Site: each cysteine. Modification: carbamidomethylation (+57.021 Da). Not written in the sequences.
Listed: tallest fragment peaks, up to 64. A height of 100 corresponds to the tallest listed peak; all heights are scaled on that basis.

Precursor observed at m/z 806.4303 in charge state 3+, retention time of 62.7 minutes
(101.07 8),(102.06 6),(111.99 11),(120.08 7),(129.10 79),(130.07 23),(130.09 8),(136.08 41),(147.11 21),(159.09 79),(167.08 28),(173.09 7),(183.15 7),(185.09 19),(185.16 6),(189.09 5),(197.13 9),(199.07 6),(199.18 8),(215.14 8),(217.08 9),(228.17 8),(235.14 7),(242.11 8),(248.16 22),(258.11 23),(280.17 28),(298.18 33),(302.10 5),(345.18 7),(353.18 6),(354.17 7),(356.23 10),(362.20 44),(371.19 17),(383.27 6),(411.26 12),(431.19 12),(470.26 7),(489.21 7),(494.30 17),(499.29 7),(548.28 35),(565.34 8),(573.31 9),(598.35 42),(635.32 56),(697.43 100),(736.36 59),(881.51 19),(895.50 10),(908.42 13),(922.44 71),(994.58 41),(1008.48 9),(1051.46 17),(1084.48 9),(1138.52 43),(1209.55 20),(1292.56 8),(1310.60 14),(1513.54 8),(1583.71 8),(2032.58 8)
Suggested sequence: VKQELVPSLLTASEWTSWNTK 99%
Chemical formula: C110H173N27O34
Calculated mass: 2416.2638 Da
Matched intensity: 79%
Backbone bonds with an ion: 16 of 20
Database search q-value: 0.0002
Measured neutral mass: 2416.269 Da
Residues whose order the peaks leave open: V1-K2, E4-L5, P7-S8, S13-E14
Interpreted peaks:
(101.07 8) imm Q,(102.06 6) imm E,(111.99 11) unknown,(120.08 7) unknown,(129.10 79) y1-18,(130.07 23) unknown,(130.09 8) y1-17,(136.08 41) unknown,(147.11 21) y1,(159.09 79) imm W,(167.08 28) internal PS-18,(173.09 7) y3-17(2+),(183.15 7) unknown,(185.09 19) internal PS,(185.16 6) unknown,(189.09 5) internal TS,(197.13 9) internal VP,(199.07 6) internal SE-18,(199.18 8) unknown,(215.14 8) internal LT,(217.08 9) internal SE,(228.17 8) b2,(235.14 7) unknown,(242.11 8) unknown,(248.16 22) y2,(258.11 23) internal QE,(280.17 28) internal PSL-18,(298.18 33) internal PSL,(302.10 5) unknown,(345.18 7) y3-17,(353.18 6) internal QEL-18,(354.17 7) unknown,(356.23 10) b3,(362.20 44) y3,(371.19 17) internal QEL,(383.27 6) unknown,(411.26 12) internal PSLL,(431.19 12) unknown,(470.26 7) internal QELV,(489.21 7) internal TSWN,(494.30 17) unknown,(499.29 7) internal KQEL,(548.28 35) y4,(565.34 8) unknown,(573.31 9) unknown,(598.35 42) b5,(635.32 56) y5,(697.43 100) b6,(736.36 59) y6,(881.51 19) b8,(895.50 10) unknown,(908.42 13) unknown,(922.44 71) y7,(994.58 41) b9,(1008.48 9) unknown,(1051.46 17) unknown,(1084.48 9) unknown,(1138.52 43) y9,(1209.55 20) y10,(1292.56 8) unknown,(1310.60 14) y11,(1513.54 8) unknown,(1583.71 8) unknown,(2032.58 8) unknown

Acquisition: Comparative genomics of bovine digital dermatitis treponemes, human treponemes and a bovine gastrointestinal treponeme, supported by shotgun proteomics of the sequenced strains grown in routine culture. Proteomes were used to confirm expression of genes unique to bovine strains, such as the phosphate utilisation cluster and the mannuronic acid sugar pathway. Conditions of this sample: organism: Treponema pedis; material: cell pellet. Proteolysis was carried out with trypsin. Instrument for these spectra: Q Exactive.